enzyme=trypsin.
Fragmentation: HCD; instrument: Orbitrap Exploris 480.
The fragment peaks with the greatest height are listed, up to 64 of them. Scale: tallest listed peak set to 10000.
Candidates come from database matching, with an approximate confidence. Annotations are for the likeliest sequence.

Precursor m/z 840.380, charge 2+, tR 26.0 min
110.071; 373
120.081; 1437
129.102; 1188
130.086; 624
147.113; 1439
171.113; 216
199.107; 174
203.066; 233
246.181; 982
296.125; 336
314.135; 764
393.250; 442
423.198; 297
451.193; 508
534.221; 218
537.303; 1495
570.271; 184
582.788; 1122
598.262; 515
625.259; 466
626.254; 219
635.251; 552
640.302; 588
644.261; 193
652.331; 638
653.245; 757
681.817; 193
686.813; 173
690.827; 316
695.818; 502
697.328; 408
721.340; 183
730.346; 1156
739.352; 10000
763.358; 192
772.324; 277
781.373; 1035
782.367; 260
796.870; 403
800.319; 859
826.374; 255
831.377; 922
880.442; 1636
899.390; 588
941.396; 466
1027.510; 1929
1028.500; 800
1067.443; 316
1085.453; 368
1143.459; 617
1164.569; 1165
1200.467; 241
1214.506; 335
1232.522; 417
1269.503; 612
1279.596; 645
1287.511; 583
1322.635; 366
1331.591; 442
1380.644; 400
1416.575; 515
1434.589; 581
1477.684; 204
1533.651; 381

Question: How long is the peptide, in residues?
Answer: The peptide has 15 residues.

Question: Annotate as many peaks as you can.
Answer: 739.352 -> y(13)++, 1027.510 -> y(9)+, 880.442 -> y(8)+, 537.303 -> y(5)+, 147.113 -> y(1)+, 120.081 -> imm. F, 129.102 -> y(1)-H2O+, 1164.569 -> y(10)+, 730.346 -> y(13)-H2O++, 582.788 -> y(10)++, 781.373 -> y(7)+, 246.181 -> y(2)+, 831.377 -> prec-H2O++, 800.319 -> b(7)+, 314.135 -> int(DPT), 1279.596 -> y(11)+, 652.331 -> y(6)+, 130.086 -> y(1)-NH3+, 1143.459 -> b(10)+, 1269.503 -> b(12)-H2O+, 899.390 -> b(8)+, 640.302 -> y(11)++, 1287.511 -> b(12)+, 1434.589 -> b(13)+, 1416.575 -> b(13)-H2O+, 598.262 -> int(PTDHF), 451.193 -> int(PTDH), 393.250 -> y(3)+, 697.328 -> int(PTDHFV), 796.870 -> y(14)++, 1380.644 -> y(12)+, 1533.651 -> b(14)+, 110.071 -> imm. H, 296.125 -> int(DPT-H2O), 690.827 -> y(12)++, 772.324 -> a(7)+, 203.066 -> b(2)+, 171.113 -> int(PT-CO), 1477.684 -> y(13)+, 681.817 -> y(12)-H2O++, 644.261 -> b(12)++, 763.358 -> y(7)-H2O+, 199.107 -> int(PT)

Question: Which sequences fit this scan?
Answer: SDPTDHFVEDGSFVK (prob. 99%)